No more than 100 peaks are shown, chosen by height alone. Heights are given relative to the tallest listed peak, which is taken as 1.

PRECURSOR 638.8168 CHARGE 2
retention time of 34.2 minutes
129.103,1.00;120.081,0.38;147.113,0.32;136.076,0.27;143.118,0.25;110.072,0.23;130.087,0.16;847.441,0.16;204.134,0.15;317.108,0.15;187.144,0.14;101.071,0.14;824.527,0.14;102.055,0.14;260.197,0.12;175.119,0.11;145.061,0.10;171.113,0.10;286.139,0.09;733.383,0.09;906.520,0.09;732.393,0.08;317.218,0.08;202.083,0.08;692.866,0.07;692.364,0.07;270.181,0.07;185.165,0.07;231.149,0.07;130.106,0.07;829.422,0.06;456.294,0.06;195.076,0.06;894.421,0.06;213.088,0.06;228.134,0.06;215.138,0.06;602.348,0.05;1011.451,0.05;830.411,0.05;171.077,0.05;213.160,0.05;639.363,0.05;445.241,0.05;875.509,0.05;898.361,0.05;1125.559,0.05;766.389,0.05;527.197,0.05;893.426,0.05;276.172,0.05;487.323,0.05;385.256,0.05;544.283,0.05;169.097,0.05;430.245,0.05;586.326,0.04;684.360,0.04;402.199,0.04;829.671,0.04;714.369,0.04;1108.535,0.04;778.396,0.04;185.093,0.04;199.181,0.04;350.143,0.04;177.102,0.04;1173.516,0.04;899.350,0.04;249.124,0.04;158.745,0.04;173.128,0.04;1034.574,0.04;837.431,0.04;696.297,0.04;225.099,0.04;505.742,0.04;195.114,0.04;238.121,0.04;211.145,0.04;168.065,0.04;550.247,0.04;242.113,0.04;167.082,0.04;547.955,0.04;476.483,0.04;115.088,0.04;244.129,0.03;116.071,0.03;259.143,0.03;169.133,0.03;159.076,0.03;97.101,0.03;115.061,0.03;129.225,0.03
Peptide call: SGGDINMDGLIGK
Certainty: secure
Monoisotopic mass: 1275.6129 Da
Precursor error: +4.8 ppm
Share of listed intensity explained: 33%
Bond coverage: 10 of 12
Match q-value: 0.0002
Protein: Enoyl-CoA hydratase/isomerase family protein (ANACAC_03474, B0MIL9)
Taxon: Anaerostipes caccae
Order taken from the database: S1-G2, G9-L10
Explained peaks:
129.103,y1-H2O
130.087,y1-NH3
130.106,y1-H2O M+1
145.061,b2
147.113,y1
202.083,b3
204.134,y2
317.108,b4
317.218,y3
487.323,y5
602.348,y6
733.383,y7
829.422,y8-H2O
830.411,y8-NH3
847.441,y8

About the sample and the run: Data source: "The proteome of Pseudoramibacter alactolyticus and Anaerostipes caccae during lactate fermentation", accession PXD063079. The study's record names Anaerostipes caccae and Pseudoramibacter alactolyticus. Sample details: material: cells; time: mid-exponential phase. Protein digestion was performed with trypsin. The fragmentation method was HCD, and the measurements were made on Q Exactive.